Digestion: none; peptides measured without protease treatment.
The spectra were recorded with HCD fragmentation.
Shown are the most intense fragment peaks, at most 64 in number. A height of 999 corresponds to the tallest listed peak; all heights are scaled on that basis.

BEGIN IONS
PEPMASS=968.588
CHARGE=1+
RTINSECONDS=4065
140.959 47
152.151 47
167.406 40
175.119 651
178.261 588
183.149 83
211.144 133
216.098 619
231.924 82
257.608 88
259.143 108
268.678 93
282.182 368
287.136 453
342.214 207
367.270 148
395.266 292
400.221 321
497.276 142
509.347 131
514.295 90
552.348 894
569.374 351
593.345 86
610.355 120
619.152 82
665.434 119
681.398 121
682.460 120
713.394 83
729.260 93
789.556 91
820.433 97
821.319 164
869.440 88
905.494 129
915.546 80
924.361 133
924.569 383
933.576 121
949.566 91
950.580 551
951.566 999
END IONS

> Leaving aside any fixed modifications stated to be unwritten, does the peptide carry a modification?
Negative.

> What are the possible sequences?
NTALPLALR
Probability correct: 0.99

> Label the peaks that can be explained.
951.566 [parent-NH3] | 552.348 [y5-NH3] | 175.119 [y1] | 216.098 [b2] | 950.580 [parent-H2O] | 287.136 [b3] | 282.182 [int. ALP] | 569.374 [y5] | 400.221 [b4] | 395.266 [int. ALPL] | 497.276 [b5] | 211.144 [int. LP] | 681.398 [b7] | 610.355 [b6] | 682.460 [y6] | 665.434 [y6-NH3] | 259.143 [a3] | 183.149 [int. LP-CO]

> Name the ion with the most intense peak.
Peak m/z 951.566 -> parent-NH3: the whole peptide after loss of ammonia.

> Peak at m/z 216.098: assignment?
m/z 216.098 is labelled b2, which refers to the first 2 residues (NT), charge 1+.

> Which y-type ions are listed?
y1, y5 and y6.

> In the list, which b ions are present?
b2, b3, b4, b5, b6 and b7.